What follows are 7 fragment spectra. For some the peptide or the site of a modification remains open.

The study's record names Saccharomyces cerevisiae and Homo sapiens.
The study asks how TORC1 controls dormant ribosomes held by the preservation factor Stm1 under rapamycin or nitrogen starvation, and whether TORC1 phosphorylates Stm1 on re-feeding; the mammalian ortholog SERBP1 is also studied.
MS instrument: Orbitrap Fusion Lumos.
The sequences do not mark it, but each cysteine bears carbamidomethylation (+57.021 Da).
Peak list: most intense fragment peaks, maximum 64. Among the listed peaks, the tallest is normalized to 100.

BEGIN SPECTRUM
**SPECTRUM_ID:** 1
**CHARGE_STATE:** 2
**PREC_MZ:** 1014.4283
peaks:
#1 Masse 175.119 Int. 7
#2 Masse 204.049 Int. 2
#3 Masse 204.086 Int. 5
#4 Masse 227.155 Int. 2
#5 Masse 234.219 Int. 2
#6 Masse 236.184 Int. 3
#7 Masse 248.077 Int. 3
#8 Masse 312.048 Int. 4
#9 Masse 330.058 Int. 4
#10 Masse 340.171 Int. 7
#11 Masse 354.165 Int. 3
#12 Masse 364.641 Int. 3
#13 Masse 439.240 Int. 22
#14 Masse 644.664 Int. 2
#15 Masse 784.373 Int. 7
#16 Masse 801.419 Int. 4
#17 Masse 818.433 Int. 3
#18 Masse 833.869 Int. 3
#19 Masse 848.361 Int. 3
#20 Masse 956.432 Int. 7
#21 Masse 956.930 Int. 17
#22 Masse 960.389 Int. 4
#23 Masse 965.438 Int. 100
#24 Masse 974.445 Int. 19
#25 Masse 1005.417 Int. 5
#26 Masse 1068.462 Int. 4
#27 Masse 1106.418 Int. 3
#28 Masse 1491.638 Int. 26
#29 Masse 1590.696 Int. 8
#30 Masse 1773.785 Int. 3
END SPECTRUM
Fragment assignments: none made
Potential peptides: unassigned

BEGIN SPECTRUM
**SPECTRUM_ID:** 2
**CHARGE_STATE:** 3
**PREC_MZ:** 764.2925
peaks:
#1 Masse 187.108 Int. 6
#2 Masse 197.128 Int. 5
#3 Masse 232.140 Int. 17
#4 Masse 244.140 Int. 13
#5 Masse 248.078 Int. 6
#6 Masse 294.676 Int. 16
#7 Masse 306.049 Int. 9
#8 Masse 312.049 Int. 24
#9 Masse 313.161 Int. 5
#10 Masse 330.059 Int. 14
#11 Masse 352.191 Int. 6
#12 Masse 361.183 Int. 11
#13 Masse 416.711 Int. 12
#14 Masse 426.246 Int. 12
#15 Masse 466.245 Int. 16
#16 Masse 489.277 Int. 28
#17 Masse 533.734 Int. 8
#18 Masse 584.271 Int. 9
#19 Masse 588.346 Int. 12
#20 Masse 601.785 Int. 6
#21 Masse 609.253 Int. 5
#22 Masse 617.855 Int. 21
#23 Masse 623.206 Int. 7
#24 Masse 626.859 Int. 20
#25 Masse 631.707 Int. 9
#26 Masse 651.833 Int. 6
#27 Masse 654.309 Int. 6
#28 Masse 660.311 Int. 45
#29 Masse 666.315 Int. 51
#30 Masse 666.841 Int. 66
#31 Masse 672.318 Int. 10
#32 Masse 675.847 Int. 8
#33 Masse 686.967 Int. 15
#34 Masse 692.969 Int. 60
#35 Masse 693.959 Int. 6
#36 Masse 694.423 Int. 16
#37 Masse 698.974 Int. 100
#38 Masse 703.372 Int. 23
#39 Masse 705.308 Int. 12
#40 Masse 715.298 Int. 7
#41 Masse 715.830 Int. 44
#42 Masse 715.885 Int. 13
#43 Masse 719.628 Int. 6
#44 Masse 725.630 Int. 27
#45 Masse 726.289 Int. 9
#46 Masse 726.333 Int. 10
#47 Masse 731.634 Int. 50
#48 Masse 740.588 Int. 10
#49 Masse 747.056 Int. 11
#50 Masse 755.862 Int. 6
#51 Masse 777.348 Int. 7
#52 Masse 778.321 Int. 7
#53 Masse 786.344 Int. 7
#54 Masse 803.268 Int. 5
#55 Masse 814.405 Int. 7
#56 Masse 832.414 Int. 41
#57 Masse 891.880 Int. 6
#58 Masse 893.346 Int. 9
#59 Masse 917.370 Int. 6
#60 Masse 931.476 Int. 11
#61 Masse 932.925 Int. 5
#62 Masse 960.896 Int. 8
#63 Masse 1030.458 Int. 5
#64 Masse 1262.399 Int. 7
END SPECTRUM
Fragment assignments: y2 +GR = 232.140; y3 +E = 361.183; y4 +K = 489.277; y5 +V = 588.346; y5^2+ = 294.676; y6 +D = 703.372; y6^2+ = 352.191; y7 +E = 832.414; y7^2+ = 416.711; y8 +V = 931.476; y8^2+ = 466.245; b2 +RS = 244.140; y7-H2O = 814.405; y11-H3PO4^2+ = 601.785; y16-H3PO4^2+ = 891.880; b3-H3PO4 = 313.161; b4-H3PO4 = 426.246; b7-H3PO4 = 778.321; b8-H3PO4 = 893.346; b11-H3PO4 = 1262.399; b11-H3PO4^2+ = 631.707; b14-H3PO4^2+ = 803.268; prec-H3PO4^3+ = 731.634
Potential peptides:
  RSS(+79.97)IGS(+79.97)QDS(+79.97)SDVEDVKEGR (about even, 55%)
  RSS(+79.97)IGS(+79.97)QDSS(+79.97)DVEDVKEGR (less likely, 30%)
  RS(+79.97)SIGS(+79.97)QDS(+79.97)SDVEDVKEGR (less likely, 10%)

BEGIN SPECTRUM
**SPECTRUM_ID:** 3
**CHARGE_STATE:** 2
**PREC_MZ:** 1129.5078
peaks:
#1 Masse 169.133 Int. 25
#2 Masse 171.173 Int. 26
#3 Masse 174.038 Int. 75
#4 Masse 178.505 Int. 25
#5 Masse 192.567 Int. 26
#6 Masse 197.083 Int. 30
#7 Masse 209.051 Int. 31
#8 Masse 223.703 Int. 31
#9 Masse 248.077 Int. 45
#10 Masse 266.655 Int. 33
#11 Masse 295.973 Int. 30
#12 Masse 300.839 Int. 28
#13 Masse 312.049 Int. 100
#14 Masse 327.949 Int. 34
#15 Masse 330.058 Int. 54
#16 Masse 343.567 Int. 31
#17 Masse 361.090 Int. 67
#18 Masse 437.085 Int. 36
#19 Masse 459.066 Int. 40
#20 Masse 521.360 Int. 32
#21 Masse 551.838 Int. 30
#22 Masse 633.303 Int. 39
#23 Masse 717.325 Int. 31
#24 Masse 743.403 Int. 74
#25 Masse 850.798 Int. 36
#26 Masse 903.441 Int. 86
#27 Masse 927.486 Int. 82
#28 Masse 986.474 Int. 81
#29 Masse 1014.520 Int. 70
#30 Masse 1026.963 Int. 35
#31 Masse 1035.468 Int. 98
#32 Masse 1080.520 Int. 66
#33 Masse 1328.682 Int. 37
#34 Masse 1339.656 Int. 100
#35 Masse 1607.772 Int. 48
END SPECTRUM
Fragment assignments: none made
Potential peptides: unidentified

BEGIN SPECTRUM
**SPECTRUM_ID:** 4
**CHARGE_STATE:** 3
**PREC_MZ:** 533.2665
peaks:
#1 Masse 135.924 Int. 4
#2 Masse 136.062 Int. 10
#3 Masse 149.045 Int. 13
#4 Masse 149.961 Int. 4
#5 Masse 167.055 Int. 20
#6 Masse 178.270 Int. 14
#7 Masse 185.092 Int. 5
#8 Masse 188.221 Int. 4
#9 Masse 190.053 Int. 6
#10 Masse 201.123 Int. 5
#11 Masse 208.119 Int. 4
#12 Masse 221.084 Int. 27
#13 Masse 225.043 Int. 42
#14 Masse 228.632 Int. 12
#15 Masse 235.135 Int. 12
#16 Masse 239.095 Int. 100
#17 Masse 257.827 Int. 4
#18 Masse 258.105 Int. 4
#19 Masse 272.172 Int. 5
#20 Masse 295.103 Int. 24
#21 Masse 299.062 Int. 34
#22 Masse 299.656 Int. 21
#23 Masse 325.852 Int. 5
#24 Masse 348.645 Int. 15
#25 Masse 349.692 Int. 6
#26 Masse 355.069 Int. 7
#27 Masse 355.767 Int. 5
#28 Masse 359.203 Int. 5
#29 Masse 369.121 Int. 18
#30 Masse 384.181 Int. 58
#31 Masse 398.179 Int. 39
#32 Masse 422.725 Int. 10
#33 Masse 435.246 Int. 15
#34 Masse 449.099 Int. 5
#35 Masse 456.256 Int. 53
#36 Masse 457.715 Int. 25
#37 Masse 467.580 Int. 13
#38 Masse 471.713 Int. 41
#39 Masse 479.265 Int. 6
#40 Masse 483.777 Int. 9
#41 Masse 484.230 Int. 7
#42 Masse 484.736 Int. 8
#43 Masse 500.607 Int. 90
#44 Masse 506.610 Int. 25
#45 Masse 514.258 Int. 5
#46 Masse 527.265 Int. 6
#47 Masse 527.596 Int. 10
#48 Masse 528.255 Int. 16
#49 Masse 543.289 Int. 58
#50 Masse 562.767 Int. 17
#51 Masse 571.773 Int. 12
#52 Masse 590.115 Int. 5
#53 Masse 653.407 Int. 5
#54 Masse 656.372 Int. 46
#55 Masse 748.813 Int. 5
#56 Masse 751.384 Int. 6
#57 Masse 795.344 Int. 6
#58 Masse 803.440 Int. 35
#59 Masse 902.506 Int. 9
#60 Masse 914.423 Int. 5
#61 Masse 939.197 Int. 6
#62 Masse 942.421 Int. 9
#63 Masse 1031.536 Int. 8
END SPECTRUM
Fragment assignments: y2 +PR = 272.172; y3 +S = 359.203; y4 +P = 456.256; y4^2+ = 228.632; y5 +S = 543.289; y6 +L = 656.372; y7 +F = 803.440; y8 +V = 902.506; b5^2+ = 348.645; b6 +V = 795.344; b6^2+ = 398.179; b7 +F = 942.421; b7^2+ = 471.713; b8^2+ +L = 528.255; b9^2+ +S = 571.773; b4-H3PO4^2+ = 235.135; b5-H3PO4^2+ = 299.656; b7-H3PO4^2+ = 422.725; b8-H3PO4^2+ = 479.265; b9-H2O^2+ = 562.767; a7 = 914.423; prec-H3PO4^3+ = 500.607; prec-H2O^3+ = 527.265; internal SP = 185.092; internal LS = 201.123; prec-H2O^3+ M+1 = 527.596
Potential peptides:
  SRRS(+79.97)EVFLSPSPR (about even, 55%)
  S(+79.97)RRSEVFLSPSPR (about even, 45%)

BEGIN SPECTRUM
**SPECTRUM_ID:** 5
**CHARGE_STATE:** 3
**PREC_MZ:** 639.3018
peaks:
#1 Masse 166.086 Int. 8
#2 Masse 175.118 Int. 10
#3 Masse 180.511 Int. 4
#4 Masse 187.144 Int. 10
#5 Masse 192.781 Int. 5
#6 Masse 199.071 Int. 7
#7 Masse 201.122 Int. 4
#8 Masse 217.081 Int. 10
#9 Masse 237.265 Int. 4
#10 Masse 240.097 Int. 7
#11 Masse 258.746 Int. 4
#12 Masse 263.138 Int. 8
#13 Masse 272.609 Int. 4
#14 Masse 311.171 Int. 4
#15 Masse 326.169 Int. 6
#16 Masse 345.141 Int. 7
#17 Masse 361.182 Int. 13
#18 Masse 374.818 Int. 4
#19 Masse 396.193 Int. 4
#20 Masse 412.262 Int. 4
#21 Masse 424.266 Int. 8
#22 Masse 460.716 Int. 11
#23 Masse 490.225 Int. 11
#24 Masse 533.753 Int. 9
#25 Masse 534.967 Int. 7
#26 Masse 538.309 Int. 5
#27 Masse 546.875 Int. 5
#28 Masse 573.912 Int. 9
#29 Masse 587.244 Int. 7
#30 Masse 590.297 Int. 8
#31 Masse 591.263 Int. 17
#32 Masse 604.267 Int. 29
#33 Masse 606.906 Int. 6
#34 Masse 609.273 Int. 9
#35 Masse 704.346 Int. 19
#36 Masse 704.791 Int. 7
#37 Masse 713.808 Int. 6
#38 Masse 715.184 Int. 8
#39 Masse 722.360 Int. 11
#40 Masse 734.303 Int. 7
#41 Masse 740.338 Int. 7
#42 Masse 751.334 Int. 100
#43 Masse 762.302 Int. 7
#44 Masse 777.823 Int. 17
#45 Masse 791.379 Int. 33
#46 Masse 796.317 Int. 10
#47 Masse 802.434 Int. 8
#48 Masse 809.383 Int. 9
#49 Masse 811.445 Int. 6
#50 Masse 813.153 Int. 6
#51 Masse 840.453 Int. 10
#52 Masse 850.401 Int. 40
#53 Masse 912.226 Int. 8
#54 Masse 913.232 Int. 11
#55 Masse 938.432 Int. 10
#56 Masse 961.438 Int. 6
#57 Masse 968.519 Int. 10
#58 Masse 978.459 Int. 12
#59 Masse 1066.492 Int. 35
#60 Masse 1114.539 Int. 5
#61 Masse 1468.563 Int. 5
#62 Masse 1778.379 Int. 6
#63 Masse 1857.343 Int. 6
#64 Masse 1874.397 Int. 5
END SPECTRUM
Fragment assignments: y1 +R = 175.118; y3 +GE = 361.182; y4 +E = 490.225; y5 +N = 604.267; y6 +F = 751.334; y7 +V = 850.401; y8 +Q = 978.459; b5 = 609.273; b6 +L = 722.360; b7 +S = 809.383; b8 +E = 938.432; b9 +Q = 1066.492; b9^2+ = 533.753; y5-NH3 = 587.244; y6-NH3 = 734.303; y8-NH3 = 961.438; b4-H3PO4 = 424.266; b5-H2O = 591.263; b6-H2O = 704.346; b7-H2O = 791.379; b7-H2O^2+ = 396.193; b8-H3PO4 = 840.453; b8-H2O^2+ = 460.716; b9-H3PO4 = 968.519; internal SE-H2O = 199.071; internal SL = 201.122; internal SE = 217.081; internal SEQ = 345.141
Potential peptides:
  RVS(+79.97)VSLSEQVFNEGER (almost certain, 98%)
Calculated monoisotopic mass: 1914.8837 Da; Residues whose order the peaks leave open: R1-S5, G14-E15

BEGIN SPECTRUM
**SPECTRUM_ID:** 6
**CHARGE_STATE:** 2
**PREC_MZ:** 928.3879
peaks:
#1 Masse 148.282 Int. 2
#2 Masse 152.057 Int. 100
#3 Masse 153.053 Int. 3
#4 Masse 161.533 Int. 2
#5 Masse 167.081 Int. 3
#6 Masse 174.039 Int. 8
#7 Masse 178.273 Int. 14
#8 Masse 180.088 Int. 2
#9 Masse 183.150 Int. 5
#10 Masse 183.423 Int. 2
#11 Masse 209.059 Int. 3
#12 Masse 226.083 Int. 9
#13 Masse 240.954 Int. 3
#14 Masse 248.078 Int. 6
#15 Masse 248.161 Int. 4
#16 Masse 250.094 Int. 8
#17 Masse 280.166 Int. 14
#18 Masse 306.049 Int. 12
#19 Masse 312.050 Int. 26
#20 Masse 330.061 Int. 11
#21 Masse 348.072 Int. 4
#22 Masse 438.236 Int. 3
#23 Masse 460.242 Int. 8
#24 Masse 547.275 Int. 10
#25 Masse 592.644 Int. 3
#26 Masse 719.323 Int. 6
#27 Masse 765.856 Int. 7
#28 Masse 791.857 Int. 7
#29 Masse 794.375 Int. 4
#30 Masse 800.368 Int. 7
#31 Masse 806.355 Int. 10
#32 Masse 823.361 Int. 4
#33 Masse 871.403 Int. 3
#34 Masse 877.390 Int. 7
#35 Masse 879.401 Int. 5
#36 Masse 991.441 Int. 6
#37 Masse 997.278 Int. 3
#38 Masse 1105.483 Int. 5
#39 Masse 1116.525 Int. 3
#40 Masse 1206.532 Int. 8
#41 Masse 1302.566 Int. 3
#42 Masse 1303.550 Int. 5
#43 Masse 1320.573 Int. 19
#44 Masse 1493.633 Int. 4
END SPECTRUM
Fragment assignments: y2 +TK = 248.161; y4 +PD = 460.242; y5 +S = 547.275; y7 +GD = 719.323; y8 +S = 806.355; y9 +A = 877.390; y10 +N = 991.441; y11 +N = 1105.483; y12 +T = 1206.532; y13 +N = 1320.573; y15^2+ +PI = 765.856; y13-H2O = 1302.566; y13-NH3 = 1303.550; y16-H3PO4^2+ = 800.368; b5-H3PO4 = 438.236; prec-H3PO4^2+ = 879.401
Potential peptides:
  SAS(+79.97)PINTNNASGDSPDTK (highly likely, 95%)
Calculated monoisotopic mass: 1854.7633 Da; Residues whose order the peaks leave open: S1-S3, P4-I5, G12-D13, P15-D16, T17-K18

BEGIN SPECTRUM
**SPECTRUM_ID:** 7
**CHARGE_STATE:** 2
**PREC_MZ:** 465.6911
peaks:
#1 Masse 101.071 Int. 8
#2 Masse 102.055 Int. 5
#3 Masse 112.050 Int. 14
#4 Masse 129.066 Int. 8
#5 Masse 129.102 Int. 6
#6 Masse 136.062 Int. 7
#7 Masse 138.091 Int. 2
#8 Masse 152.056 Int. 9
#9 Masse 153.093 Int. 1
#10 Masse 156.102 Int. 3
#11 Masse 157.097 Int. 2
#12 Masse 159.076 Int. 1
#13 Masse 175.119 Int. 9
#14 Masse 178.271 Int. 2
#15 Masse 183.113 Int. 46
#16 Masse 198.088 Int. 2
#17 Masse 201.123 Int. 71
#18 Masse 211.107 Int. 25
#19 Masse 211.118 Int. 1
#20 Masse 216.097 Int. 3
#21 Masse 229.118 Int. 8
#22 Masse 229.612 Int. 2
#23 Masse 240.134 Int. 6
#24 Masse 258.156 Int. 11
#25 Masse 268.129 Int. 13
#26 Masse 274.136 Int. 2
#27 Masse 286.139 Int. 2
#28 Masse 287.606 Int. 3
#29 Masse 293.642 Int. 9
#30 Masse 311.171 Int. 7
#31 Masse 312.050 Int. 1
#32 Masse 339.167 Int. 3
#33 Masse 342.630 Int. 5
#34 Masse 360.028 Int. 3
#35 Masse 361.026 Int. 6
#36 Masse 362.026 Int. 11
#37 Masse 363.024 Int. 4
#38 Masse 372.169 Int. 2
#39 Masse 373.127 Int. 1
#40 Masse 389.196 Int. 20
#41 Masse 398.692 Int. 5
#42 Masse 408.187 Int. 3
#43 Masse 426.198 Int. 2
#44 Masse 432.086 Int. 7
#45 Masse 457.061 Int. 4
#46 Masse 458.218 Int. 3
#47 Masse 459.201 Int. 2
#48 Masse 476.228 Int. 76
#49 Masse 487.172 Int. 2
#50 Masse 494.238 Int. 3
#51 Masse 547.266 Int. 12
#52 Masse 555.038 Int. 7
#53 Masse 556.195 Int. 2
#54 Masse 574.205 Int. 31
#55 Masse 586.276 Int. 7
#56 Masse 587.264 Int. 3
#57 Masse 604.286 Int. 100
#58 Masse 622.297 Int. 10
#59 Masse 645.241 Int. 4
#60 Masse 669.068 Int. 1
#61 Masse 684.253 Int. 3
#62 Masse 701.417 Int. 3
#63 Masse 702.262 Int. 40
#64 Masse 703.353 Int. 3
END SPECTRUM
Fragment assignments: y1 +R = 175.119; y3 +MT(+79.97) = 487.172; y4 +S = 574.205; y4^2+ = 287.606; y5 +A = 645.241; y6 +G = 702.262; b2 +EV = 229.118; b3 +G = 286.139; y2-H3PO4 = 258.156; y3-H3PO4 = 389.196; y4-H3PO4 = 476.228; y4-H2O = 556.195; y5-H3PO4 = 547.266; y5-H3PO4^2+ = 274.136; y6-H3PO4 = 604.286; y6-H2O = 684.253; y6-H2O^2+ = 342.630; y7-H3PO4 = 703.353; b2-H2O = 211.107; b3-H2O = 268.129; b4-H2O = 339.167; b5-H2O = 426.198; a1 = 102.055; a2 = 201.123; internal GA-CO = 101.071; internal GA = 129.066; internal VG-CO = 129.102; internal VG = 157.097; internal AS = 159.076; internal GAS-H2O = 198.088; internal GAS = 216.097
Potential peptides:
  EVGASMT(+79.97)R (almost certain, 98%)
Calculated monoisotopic mass: 929.3678 Da; Residues whose order the peaks leave open: E1-V2, M6-T7